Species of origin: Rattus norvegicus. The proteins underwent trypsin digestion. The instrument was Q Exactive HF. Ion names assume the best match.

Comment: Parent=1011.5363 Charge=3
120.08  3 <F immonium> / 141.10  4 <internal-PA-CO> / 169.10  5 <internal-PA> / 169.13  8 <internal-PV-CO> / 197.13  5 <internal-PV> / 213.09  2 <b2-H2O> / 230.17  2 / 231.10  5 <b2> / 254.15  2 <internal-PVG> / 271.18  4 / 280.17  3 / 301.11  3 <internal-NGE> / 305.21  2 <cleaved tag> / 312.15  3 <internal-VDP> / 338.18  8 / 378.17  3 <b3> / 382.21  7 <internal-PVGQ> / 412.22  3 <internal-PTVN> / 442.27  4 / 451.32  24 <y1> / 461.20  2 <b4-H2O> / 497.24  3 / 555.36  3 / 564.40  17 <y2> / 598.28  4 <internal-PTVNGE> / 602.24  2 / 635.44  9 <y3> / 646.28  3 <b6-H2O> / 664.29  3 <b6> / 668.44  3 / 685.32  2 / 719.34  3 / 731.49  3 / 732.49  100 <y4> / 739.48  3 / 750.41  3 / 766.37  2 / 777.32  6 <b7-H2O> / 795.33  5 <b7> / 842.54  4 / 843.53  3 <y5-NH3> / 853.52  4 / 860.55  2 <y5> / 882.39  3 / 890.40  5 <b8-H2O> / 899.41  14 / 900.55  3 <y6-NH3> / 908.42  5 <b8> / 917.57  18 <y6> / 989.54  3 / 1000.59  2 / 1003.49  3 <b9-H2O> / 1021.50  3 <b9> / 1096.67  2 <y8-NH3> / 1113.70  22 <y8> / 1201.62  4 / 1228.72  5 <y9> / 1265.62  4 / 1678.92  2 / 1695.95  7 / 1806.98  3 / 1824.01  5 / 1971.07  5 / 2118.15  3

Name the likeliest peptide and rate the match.
TEFTQGMILPTVNGESVDPVGQPALK[TMTpro] (firm, 99%)